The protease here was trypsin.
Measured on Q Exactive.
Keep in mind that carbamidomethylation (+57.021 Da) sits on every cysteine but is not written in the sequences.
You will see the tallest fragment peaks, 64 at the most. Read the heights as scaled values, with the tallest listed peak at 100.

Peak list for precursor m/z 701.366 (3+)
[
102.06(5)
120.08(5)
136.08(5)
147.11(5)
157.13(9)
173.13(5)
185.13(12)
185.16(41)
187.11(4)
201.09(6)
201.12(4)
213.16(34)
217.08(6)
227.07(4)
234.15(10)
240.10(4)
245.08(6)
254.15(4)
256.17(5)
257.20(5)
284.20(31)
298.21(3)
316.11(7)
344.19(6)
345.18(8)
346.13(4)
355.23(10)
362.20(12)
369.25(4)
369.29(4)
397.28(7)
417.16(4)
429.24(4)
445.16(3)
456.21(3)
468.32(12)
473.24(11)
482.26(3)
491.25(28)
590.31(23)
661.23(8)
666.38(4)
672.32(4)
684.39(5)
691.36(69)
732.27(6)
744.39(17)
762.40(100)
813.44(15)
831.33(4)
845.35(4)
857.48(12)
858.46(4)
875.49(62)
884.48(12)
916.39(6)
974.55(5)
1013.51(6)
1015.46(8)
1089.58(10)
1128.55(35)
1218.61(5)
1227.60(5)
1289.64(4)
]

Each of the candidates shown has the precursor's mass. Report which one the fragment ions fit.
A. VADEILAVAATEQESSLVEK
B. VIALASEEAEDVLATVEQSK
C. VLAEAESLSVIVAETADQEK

B

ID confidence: 99%
Peak identities: 147.11 = y1; 234.15 = y2; 362.20 = y3; 491.25 = y4; 590.31 = y5; 691.36 = y6; 762.40 = y7; 875.49 = y8; 974.55 = y9; 1089.58 = y10; 1218.61 = y11; 1289.64 = y12; 213.16 = b2; 284.20 = b3; 397.28 = b4; 468.32 = b5; 684.39 = b7; 813.44 = b8; 884.48 = b9; 1013.51 = b10; 1128.55 = b11; 1227.60 = b12; 344.19 = y3-H2O; 345.18 = y3-NH3; 473.24 = y4-H2O; 744.39 = y7-H2O; 857.48 = y8-H2O; 858.46 = y8-NH3; 429.24 = y8-H2O++; 666.38 = b7-H2O; 185.16 = a2; 157.13 = IA-CO internal; 173.13 = TV-CO internal; 185.13 = IA internal; 201.09 = EA internal; 201.12 = TV internal; 217.08 = SE internal; 227.07 = ED-H2O internal; 245.08 = ED internal; 256.17 = ALA internal; 298.21 = IAL internal; 316.11 = AED internal; 346.13 = SEE internal; 369.25 = IALA internal; 417.16 = ASEE internal; 445.16 = EAED internal; 102.06 = Imm-E